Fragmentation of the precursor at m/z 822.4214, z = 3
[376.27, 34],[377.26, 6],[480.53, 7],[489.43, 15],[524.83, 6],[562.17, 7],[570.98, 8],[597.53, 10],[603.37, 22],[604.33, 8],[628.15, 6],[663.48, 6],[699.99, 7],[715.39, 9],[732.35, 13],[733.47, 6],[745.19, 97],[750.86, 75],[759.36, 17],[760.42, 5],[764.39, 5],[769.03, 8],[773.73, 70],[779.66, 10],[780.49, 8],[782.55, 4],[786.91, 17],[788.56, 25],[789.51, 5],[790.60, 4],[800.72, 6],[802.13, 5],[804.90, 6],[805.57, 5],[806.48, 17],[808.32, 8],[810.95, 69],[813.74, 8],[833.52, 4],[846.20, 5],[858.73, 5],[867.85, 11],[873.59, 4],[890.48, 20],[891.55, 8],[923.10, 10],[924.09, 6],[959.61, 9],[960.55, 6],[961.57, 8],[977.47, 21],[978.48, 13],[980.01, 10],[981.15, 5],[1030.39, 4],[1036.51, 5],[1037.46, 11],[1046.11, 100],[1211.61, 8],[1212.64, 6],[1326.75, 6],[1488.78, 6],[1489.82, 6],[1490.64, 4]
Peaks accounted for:
ion	m/z
y1	376.27
y1 isotope	377.26
y2 or y7(2+)	489.43
y8(2+)	570.98
b9-H2O(2+)	597.53
y3	603.37
y3 isotope	604.33
b10(2+)	663.48
y4-NH3	715.39
y4	732.35
y4 isotope	733.47
b11(2+)	745.19
b5	759.36
b5 isotope	760.42
b12(2+)	788.56
y5	833.52
b14(2+)	867.85
y6	890.48
y6 isotope	891.55
b15-H2O(2+)	923.10
b7	961.57
y7	977.47
y7 isotope	978.48
b16-H2O(2+)	980.01
b17-H2O(2+)	1036.51
b9	1211.61
b9 isotope	1212.64
b11	1488.78
b11 isotope	1489.82
Best candidate: [TMT6plex]-VDTTLSDSYNYSGTENLK[TMT6plex] - confident
Modified residues: a TMT 6/10/11-plex tag on the N-terminus and a TMT 6/10/11-plex tag on K18; Chemical formula: C101[13C]8H171N23[15N]2O39; Calculated monoisotopic mass: 2464.2375 Da; Explained intensity: 44%; Measured neutral mass: 2464.242 Da; Order not fixed by the main ion series: V1-L5, S6-D7, S8-Y9, N16-L17

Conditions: Source organism: Homo sapiens. Sample conditions: material: cells (streptavidin-enriched proximity-labeled proteins); genotype: doxycycline-inducible AT1R-APEX overexpression; extract: biotin-streptavidin enrichment; method: TMT multiplexed labeling, Orbitrap. Digestion was done with trypsin. Fragmentation used: CID. Fragment tolerance: 0.5 m/z.